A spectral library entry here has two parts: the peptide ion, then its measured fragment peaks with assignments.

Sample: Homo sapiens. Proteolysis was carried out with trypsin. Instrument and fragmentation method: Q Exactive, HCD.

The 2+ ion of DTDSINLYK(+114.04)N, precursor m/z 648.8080
110.072 17
120.081 5
126.055 7
129.066 8
129.103 15
133.061 78 y1
136.076 25 imm(Y)
141.103 8
143.118 11
144.066 51
147.113 6
153.066 6
171.077 11
171.113 5
173.129 11 int SI-28
175.119 7
183.113 5 int SI-18
189.078 4
189.087 72 a2
198.124 3
199.072 47 b2-18
200.139 9 int IN-28
201.124 10 int SI
203.066 18 int DS
217.082 61 b2
217.630 4
217.641 32
226.119 5
228.134 25 int IN
229.118 5
229.155 31
242.113 5
243.146 15
244.129 6
249.160 4
253.130 7
261.156 24
266.160 3
270.073 3
270.144 6
271.140 39
285.145 4
286.104 9
288.082 4
296.089 4
297.156 4 int SIN-18
298.140 8
300.167 3
301.151 4
302.401 8
304.113 6 a3
314.099 29 b3-18
315.166 12 int SIN
318.178 9
332.109 14 b3
334.187 3
340.162 7
341.219 8 int INL
357.188 9 y2-18
358.172 11 y2-17
362.184 5
375.199 100 y2
383.120 11
389.182 6
391.199 18 int NLY
400.170 4
401.131 54 b4-18
406.209 38 int YK(+114.04)
412.182 4
419.143 26 b4
428.250 8 int SINL
430.194 6 int DSIN
468.211 3
469.194 4
486.220 10
496.203 5
514.214 13 b5-18
519.293 15 int LYK(+114.04)
520.253 4 y3-18
521.236 8 y3-17
526.253 4
538.263 32 y3
543.279 5
611.233 5
616.312 3
629.243 4 b6-17
633.338 8 y4-18
646.271 5 b6
651.349 7 y4
714.326 3
724.312 3
741.342 7 b7-18
742.336 4
748.361 4 y5-17
759.352 9 b7
765.388 9 y5
766.382 3
807.400 8
935.502 3
965.492 3
ID confidence: 99%